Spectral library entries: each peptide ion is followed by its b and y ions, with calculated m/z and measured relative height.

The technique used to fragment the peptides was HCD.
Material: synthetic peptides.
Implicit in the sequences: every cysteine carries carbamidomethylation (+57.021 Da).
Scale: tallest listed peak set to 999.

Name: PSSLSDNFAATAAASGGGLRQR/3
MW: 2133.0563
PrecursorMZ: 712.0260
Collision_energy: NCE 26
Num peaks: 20
175.119 20 y1
185.092 190 b2
272.124 140 b3
385.208 80 b4
472.240 30 b5
486.770 10 y10(2+)
522.289 20 y11(2+)
572.813 60 y12(2+)
587.267 70 b6
608.331 100 y13(2+)
643.850 260 y14(2+)
717.384 190 y15(2+)
774.406 280 y16(2+)
831.919 330 y17(2+)
848.378 10 b8
875.435 999 y18(2+)
931.977 290 y19(2+)
975.493 719 y20(2+)
980.480 20 b21(2+)
1019.009 569 y21(2+)

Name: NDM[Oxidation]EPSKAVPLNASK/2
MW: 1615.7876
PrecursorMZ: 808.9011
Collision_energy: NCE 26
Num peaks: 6
234.145 166 y2
506.155 333 b4
629.362 999 y6
694.366 500 y13(2+)
988.440 833 b9
1111.647 500 y11

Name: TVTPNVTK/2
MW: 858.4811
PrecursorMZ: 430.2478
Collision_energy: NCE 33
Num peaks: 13
147.113 559 y1
201.123 649 b2
248.160 270 y2
279.666 150 y5(2+)
302.171 60 b3
347.229 180 y3
399.224 30 b4
461.272 180 y4
513.267 100 b5
558.325 689 y5
612.335 270 b6
659.372 999 y6
758.441 40 y7

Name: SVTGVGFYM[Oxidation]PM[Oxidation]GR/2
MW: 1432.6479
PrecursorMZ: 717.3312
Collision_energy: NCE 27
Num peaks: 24
175.119 20 y1
187.108 210 b2
232.140 50 y2
288.155 90 b3
345.177 230 b4
393.667 20 y6(2+)
444.245 120 b5
467.202 20 y7(2+)
476.229 400 y4
495.712 60 y8(2+)
501.267 20 b6
545.246 90 y9(2+)
573.757 70 y10(2+)
623.264 180 y5
624.281 330 y11(2+)
648.335 30 b7
786.327 350 y6
811.398 10 b8
933.396 180 y7
958.434 20 b9
990.417 999 y8
1089.486 70 y9
1146.507 130 y10
1247.555 100 y11

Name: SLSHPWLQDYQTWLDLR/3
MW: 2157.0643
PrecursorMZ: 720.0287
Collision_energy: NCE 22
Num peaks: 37
175.119 60 y1
201.123 50 b2
288.203 370 y2
351.700 100 y5(2+)
402.224 170 y6(2+)
403.230 320 y3
411.219 30 b7(2+)
425.214 80 b4
466.253 130 y7(2+)
475.248 120 b8(2+)
516.314 519 y4
532.762 310 b9(2+)
547.785 80 y8(2+)
605.299 50 y9(2+)
614.293 270 b10(2+)
669.328 100 y10(2+)
678.323 350 b11(2+)
702.393 679 y5
708.346 340 b6
725.870 10 y11(2+)
728.846 430 b12(2+)
803.441 999 y6
821.430 180 b7
821.886 60 b13(2+)
867.436 30 y13(2+)
878.428 30 b14(2+)
931.500 360 y7
935.942 30 b15(2+)
949.489 160 b8
979.481 30 y15(2+)
1064.516 370 b9
1094.563 50 y8
1209.590 80 y9
1227.579 160 b10
1337.648 10 y10
1355.638 90 b11
1456.686 40 b12

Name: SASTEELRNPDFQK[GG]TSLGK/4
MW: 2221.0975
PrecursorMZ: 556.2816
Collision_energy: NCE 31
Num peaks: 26
147.113 140 y1
159.076 999 b2
204.134 410 y2
246.108 80 b3
317.218 120 y3
374.222 50 y6(2+)
404.250 210 y4
438.251 50 y7(2+)
505.298 529 y5
511.785 430 y8(2+)
539.962 30 y13(3+)
543.265 20 b10(2+)
600.778 50 b11(2+)
617.825 190 y10(2+)
625.990 90 y15(3+)
659.673 160 y16(3+)
688.683 470 y17(3+)
712.362 40 y18(3+)
747.436 480 y6
752.897 210 y12(2+)
809.439 300 y13(2+)
873.960 440 y14(2+)
875.495 230 y7
938.482 779 y15(2+)
989.005 70 y16(2+)
1022.563 180 y8

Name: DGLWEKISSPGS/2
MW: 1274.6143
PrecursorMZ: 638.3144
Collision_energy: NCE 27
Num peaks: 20
106.050 30 y1
163.071 10 y2
173.056 30 b2
260.124 999 y3
286.140 220 b3
347.156 210 y4
434.188 20 y5
472.219 100 b4
495.748 110 y9(2+)
547.272 20 y6
552.290 20 y10(2+)
601.262 90 b5
675.367 140 y7
729.357 30 b6
804.410 270 y8
842.441 140 b7
929.473 150 b8
990.489 320 y9
1016.505 230 b9
1170.579 10 b11

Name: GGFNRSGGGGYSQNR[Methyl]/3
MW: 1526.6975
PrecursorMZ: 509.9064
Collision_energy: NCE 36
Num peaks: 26
115.050 90 b2
189.135 130 y1
259.638 30 y4(2+)
262.119 30 b3
303.178 170 y2
341.169 10 y5(2+)
367.172 10 b8(2+)
431.236 260 y3
518.268 999 y4
532.263 60 b5
576.779 70 y11(2+)
619.295 50 b6
633.800 490 y12(2+)
676.316 80 b7
681.331 150 y5
707.335 250 y13(2+)
733.338 160 b8
735.845 30 y14(2+)
738.353 90 y6
790.359 150 b9
795.374 50 y7
847.381 350 b10
852.396 30 y8
909.417 30 y9
996.449 50 y10
1010.444 10 b11

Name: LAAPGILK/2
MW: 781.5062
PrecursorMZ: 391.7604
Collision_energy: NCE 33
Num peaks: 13
147.113 370 y1
185.128 839 b2
256.166 60 b3
260.197 569 y2
264.181 270 y5(2+)
299.700 20 y6(2+)
373.281 80 y3
410.240 110 b5
430.302 190 y4
523.324 40 b6
527.355 999 y5
598.392 460 y6
669.429 330 y7

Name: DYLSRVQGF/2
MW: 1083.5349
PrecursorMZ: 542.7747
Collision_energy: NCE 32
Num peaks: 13
166.086 390 y1
223.108 230 y2
279.098 440 b2
351.166 30 y3
392.182 30 b3
403.730 20 y7(2+)
606.336 100 y5
635.315 120 b5
693.368 919 y6
734.383 70 b6
806.452 999 y7
862.442 200 b7
919.463 70 b8

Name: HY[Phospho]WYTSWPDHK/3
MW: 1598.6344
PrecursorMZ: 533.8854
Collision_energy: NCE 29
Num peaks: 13
147.113 529 y1
248.629 170 y4(2+)
284.172 470 y2
381.096 170 b2
385.185 50 y6(2+)
416.147 60 b5(2+)
496.251 999 y4
567.175 210 b3
682.331 210 y5
730.238 380 b4
769.363 260 y6
831.286 70 b5
918.318 80 b6